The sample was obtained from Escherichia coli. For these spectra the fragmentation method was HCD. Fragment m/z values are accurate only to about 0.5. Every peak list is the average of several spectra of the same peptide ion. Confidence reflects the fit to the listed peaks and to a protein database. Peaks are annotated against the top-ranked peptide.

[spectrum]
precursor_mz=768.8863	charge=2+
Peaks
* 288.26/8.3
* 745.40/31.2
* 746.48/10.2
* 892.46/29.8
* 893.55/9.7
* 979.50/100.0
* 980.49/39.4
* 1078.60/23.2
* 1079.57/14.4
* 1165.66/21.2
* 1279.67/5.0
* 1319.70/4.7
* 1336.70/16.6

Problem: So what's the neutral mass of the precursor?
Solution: It is 1535.758 Da, since (m/z − 1.00728) × 2 gives that value.

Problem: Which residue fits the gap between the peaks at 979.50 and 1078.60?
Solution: The gap amounts to 99.10; the matching residue is valine (V) at residue mass 99.07.

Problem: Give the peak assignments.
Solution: 288.26 = y2 +LR, 745.40 = y7, 892.46 = y8 +F, 979.50 = y9 +S, 1078.60 = y10 +V, 1165.66 = y11 +S, 1279.67 = y12 +N, 1336.70 = y13 +G, 1319.70 = y13-NH3, 746.48 = y7 M+1, 893.55 = y8 M+1, 980.49 = y9 M+1, 1079.57 = y10 M+1

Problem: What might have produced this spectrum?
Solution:
1) SLGNSVSFSGPSELR, 99%

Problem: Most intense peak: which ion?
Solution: m/z 979.50 corresponds to y9, i.e. the last 9 residues (SFSGPSELR), charge 1+.